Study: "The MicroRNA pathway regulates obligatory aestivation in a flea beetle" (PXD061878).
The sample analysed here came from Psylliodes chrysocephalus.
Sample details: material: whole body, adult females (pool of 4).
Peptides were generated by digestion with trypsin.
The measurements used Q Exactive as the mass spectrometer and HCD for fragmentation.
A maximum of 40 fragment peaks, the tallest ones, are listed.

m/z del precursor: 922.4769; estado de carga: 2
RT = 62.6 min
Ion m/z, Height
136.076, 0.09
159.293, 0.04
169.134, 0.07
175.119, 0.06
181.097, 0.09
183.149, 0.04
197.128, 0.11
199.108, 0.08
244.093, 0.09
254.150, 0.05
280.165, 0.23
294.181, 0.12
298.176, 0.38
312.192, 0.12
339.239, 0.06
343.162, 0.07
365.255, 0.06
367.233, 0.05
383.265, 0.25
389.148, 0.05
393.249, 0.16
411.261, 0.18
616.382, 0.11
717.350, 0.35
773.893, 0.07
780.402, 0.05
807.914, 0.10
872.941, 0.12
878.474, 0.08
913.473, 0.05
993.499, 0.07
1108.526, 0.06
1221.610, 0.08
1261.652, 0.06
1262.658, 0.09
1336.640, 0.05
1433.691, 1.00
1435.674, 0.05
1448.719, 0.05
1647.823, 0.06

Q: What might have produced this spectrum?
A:
  VPTIPDLDDFDALKER [0.99]

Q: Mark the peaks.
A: 1433.69 -> y12 | 298.18 -> b3 | 717.35 -> y12++ | 383.27 -> a4 | 280.17 -> b3-H2O | 411.26 -> b4 | 393.25 -> b4-H2O | 294.18 -> internal PTI-H2O | 872.94 -> y15++ | 312.19 -> internal PTI | 616.38 -> y5 | 197.13 -> b2 | 181.10 -> internal PT-H2O | 1221.61 -> y10 | 199.11 -> internal PT | 878.47 -> y7 | 169.13 -> a2 | 773.89 -> y13++ | 993.50 -> y8 | 175.12 -> y1 | 1108.53 -> y9 | 1647.82 -> y14 | 1336.64 -> y11 | 913.47 -> p-H2O++